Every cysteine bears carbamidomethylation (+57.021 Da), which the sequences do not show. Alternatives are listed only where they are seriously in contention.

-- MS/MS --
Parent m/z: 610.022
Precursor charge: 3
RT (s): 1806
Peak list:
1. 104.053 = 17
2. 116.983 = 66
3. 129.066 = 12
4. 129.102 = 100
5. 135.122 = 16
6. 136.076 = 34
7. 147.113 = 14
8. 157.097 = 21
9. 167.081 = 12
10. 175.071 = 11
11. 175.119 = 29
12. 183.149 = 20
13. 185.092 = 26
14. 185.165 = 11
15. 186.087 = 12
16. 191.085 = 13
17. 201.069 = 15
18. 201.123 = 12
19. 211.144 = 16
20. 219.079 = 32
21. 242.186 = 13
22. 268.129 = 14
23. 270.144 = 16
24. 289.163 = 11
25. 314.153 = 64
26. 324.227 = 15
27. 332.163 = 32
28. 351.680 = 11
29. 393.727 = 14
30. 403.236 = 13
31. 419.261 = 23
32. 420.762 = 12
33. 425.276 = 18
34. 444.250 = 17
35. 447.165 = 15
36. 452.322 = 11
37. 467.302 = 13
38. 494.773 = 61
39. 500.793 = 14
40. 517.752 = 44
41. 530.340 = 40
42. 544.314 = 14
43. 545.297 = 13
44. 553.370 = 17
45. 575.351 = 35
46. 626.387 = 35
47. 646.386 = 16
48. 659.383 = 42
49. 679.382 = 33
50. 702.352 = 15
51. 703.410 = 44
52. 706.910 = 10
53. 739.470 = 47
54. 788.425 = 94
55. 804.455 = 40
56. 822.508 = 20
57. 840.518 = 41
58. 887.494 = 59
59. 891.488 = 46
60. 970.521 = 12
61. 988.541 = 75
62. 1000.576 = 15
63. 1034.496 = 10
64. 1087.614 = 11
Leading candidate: SSLKPILTPSTGAGVGSKK (confident)
Modifications: none | Bond coverage: 12 of 18 | Protein: Collagen alpha-3(VI) chain (Col6a3, E9PWQ3) | Position in protein: 1211-1229 | Protein's organism: Mus musculus | Cleavage: one end was not made by the enzyme | Stretches of unproven order: L3-K4, P5-I6, G14-V15, G16-K18
Assignments: 147.11 y1; 419.26 y4; 575.35 y6; 646.39 y7; 703.41 y8; 804.46 y9; 891.49 y10; 988.54 y11; 494.77 y11²⁺; 545.30 y12²⁺; 706.91 y15²⁺; 175.07 b2; 626.39 b6; 739.47 b7; 840.52 b8; 420.76 b8²⁺; 129.10 y1-H2O; 393.73 y9-H2O²⁺; 270.14 b3-H2O; 822.51 b8-H2O; 186.09 internal-GAG; 324.23 internal-PIL; 425.28 internal-PILT; 452.32 internal-LKPI

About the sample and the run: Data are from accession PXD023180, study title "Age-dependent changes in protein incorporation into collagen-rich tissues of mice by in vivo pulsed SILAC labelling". Organism(s): Mus musculus. Sample details: treatment: pulsed SILAC heavy lysine diet. Peptides were produced with trypsin as the protease. Fragmentation was carried out by HCD.